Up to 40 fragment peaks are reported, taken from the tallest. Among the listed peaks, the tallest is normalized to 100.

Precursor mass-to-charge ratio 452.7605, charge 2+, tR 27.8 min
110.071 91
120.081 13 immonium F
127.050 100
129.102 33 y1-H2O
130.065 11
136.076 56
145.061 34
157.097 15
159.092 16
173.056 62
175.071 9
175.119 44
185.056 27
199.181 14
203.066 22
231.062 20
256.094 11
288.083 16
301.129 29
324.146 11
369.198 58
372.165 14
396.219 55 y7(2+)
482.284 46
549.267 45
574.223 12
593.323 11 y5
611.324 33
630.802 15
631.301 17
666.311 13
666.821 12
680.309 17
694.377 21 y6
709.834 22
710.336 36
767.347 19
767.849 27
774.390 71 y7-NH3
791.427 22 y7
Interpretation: LPTEVAFK (90%)
PTMs: none | Mass error: -0.1 ppm | Residues the ladder does not order: E4-K8

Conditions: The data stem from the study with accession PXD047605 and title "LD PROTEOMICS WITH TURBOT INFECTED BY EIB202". The specimen is from Scophthalmus maximus. Sample conditions: material: liver lipid droplets; time: 48 hours post-injection; treatment: PBS injection (control). The sample was digested using trypsin. Setup: Q Exactive HF, HCD.